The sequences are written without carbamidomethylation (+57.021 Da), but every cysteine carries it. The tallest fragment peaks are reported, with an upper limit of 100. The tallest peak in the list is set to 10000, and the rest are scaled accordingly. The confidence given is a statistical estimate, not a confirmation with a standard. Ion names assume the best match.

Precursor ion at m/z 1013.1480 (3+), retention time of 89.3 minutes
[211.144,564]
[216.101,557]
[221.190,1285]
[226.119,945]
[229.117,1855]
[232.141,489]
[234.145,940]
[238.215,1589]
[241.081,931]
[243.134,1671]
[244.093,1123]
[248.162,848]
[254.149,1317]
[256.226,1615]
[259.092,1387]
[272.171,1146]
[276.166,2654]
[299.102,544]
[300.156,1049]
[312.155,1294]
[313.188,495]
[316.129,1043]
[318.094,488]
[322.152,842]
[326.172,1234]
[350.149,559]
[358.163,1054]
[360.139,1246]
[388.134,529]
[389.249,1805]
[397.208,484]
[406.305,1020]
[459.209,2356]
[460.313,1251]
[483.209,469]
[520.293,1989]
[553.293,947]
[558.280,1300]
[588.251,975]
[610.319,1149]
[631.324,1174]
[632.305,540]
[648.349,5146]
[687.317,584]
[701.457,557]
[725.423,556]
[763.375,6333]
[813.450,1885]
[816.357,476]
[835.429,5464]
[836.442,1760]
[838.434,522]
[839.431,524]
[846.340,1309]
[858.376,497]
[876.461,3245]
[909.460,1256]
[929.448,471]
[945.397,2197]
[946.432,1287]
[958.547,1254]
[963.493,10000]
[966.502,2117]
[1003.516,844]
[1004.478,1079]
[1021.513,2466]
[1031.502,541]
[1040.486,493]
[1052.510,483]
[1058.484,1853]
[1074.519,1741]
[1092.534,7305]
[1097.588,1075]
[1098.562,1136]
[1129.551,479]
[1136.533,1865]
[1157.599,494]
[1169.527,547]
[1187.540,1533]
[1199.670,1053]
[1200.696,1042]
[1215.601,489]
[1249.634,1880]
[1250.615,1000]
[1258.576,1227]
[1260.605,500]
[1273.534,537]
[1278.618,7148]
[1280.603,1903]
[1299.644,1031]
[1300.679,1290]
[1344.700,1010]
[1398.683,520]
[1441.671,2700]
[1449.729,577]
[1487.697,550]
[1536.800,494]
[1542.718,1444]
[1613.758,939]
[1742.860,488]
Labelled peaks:
835.43	y8
1021.51	y9
966.50	y18-H2O²⁺
1249.63	y11
1136.53	y10
610.32	y6
1004.48	y9-NH3
1344.70	y12-H2O
553.29	y5
234.15	y2
1003.52	y9-H2O
1449.73	y13
1273.53	b12
313.19	b3
Call: QAIDDDSNQTGQMLASLLDWPQGTFASK
Conf.: highly likely
Mods: none
Molecular formula: C130H201N35O47S
Calculated mass: 3036.4135 Da
Matched intensity: 15%
Bonds covered: 10 of 27
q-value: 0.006
Observed mass: 3036.422 Da
Residues the ladder does not order: Q1-I3, D4-Q12, M13-A15, S16-L17, P21-Q22, T24-A26, S27-K28

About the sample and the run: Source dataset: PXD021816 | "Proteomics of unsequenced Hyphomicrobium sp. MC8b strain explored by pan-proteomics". Sample source (organism): Hyphomicrobium sp. MC8b. Sample conditions: strain: MC8b; material: cells; medium: mineral minimal medium; time: exponential phase; genome: PRJEB40967. Digestion protease: trypsin. These spectra were measured on Q Exactive HF.